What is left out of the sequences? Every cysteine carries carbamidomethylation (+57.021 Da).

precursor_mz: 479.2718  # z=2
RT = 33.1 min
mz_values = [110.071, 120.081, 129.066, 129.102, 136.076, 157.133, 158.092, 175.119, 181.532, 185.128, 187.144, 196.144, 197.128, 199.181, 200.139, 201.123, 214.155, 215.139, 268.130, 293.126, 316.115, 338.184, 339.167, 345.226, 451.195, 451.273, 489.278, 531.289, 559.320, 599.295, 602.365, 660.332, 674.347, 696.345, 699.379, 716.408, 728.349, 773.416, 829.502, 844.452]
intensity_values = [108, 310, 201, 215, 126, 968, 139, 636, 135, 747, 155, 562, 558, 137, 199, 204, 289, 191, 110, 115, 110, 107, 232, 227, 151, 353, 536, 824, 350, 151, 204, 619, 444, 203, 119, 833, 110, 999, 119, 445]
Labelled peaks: y7+ (773.416), a2+ (157.133), y5+ (531.289), b2+ (185.128), y1+ (175.119), y6+ (660.332), y8+ (844.452), y3+ (345.226), y1-NH3+ (158.092), int. EGE (316.115)
Candidate: IALEGEIGR 99%
Modified residues: none
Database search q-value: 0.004
Taxon: Mus musculus
Order taken from the database: G5-E6, I7-G8

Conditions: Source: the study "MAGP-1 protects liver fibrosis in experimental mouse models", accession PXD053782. Sample organism: Mus musculus. Conditions of this sample: material: liver extracellular matrix scaffold; genotype: wild type (Mfap2+/+ littermate); treatment: carbon tetrachloride (CCl4) injection; time: 8 weeks of CCl4; extract: decellularized insoluble matrix, in-solution digest. Proteolytic enzyme: trypsin. The fragmentation method was HCD, and the measurements were made on LTQ Orbitrap Elite.